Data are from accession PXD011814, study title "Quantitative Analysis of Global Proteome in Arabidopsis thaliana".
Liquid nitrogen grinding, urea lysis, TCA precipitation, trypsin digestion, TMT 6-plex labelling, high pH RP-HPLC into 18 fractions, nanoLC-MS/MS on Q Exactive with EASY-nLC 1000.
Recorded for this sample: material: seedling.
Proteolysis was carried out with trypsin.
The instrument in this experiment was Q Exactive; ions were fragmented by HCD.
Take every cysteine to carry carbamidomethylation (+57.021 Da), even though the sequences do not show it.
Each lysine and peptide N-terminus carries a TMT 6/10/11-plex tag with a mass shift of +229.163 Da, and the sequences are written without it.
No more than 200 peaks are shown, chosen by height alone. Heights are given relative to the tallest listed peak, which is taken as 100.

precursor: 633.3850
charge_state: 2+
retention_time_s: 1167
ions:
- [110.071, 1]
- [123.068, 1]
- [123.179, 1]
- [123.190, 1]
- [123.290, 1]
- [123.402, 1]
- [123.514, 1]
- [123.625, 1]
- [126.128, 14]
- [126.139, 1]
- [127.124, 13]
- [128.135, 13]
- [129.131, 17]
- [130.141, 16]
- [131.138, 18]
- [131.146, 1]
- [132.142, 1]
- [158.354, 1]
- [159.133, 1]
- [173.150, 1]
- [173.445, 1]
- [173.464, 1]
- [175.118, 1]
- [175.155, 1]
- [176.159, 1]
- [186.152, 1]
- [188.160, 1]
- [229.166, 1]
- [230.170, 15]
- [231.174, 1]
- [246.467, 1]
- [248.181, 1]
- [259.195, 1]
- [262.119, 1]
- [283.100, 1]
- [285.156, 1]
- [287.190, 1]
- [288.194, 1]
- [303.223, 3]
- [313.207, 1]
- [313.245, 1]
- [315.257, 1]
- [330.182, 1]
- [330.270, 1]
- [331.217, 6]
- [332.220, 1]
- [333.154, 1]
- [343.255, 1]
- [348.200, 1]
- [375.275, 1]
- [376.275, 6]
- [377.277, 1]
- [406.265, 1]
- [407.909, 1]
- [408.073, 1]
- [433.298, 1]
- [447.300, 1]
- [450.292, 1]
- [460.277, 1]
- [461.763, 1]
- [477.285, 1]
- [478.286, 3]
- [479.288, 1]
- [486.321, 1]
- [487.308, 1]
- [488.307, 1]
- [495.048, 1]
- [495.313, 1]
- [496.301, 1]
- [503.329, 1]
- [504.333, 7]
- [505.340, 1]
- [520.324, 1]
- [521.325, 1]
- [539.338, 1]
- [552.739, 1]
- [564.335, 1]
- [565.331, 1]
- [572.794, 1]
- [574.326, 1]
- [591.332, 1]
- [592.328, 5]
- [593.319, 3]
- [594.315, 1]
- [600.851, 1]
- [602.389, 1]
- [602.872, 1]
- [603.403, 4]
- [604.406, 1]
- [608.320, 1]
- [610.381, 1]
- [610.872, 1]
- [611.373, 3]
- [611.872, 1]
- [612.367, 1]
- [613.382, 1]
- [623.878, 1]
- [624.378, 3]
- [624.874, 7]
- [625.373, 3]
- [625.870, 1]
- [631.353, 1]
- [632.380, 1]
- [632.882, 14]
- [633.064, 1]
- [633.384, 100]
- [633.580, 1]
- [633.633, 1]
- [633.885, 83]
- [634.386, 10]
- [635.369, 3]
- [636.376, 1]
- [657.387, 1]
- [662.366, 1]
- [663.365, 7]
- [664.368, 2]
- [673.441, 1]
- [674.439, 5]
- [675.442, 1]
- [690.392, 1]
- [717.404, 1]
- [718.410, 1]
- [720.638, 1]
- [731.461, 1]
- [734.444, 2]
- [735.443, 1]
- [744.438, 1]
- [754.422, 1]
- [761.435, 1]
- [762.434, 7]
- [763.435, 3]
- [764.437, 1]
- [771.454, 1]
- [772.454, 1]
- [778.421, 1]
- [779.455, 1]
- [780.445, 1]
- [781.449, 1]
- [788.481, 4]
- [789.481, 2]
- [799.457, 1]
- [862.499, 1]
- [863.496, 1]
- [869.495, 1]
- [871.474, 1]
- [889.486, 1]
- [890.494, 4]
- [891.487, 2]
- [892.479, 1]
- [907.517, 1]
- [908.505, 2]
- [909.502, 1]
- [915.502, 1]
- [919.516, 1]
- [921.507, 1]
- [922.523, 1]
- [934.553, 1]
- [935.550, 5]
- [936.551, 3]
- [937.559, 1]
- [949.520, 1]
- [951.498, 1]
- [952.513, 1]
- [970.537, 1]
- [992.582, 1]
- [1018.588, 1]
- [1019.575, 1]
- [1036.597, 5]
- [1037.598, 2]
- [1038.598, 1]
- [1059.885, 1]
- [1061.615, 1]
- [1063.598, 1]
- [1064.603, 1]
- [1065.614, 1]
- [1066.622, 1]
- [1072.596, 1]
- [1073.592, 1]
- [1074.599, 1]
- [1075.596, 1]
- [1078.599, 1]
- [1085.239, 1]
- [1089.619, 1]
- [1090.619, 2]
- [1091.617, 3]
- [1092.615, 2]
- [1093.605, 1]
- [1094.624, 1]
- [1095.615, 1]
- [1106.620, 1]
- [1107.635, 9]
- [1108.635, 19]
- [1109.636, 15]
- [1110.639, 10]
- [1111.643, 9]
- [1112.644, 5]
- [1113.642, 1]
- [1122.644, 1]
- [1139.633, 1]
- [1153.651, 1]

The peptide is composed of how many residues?
7 residues.

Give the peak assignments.
376.275 = y1+, 504.333 = y2+, 603.403 = y3+, 674.439 = y4+, 788.481 = y5+, 935.550 = y6+, 331.217 = b1+, 478.286 = b2+, 592.328 = b3+, 663.365 = b4+, 762.434 = b5+, 890.494 = b6+, 486.321 = y2-H2O+, 487.308 = y2-NH3+, 771.454 = y5-NH3+, 460.277 = b2-H2O+, 303.223 = a1+, 450.292 = a2+, 564.335 = a3+, 635.369 = a4+, 734.444 = a5+, 862.499 = a6+, 624.378 = parent-H2O++, 624.874 = parent-NH3++, 633.384 = parent++, 262.119 = int(FN), 285.156 = int(NAV), 333.154 = int(FNA), 230.170 = tag ion, 126.128 = reporter, 127.124 = reporter, 128.135 = reporter, 129.131 = reporter, 130.141 = reporter, 131.138 = reporter, 131.146 = reporter, 132.142 = reporter 13C, 231.174 = tag ion 13C, 332.220 = b1+ 13C, 377.277 = y1+ 13C, 479.288 = b2+ 13C, 488.307 = y2-NH3+ 13C, 505.340 = y2+ 13C, 604.406 = y3+ 13C, 625.373 = parent-NH3++ 13C, 625.870 = parent-NH3++ 13C2, 633.885 = parent++ 13C, 634.386 = parent++ 13C2, 636.376 = a4+ 13C, 664.368 = b4+ 13C, 675.442 = y4+ 13C, 735.443 = a5+ 13C, 763.435 = b5+ 13C, 764.437 = b5+ 13C2, 772.454 = y5-NH3+ 13C, 789.481 = y5+ 13C, 863.496 = a6+ 13C, 936.551 = y6+ 13C, 937.559 = y6+ 13C2

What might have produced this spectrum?
TFNAVQK [0.99]

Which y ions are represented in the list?
y1, y2, y3, y4, y5 and y6.

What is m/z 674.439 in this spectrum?
The peak at m/z 674.439 is the ion y4+, which here means the last 4 residues (AVQK), charge 1+.

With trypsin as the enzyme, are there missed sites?
Count: 0.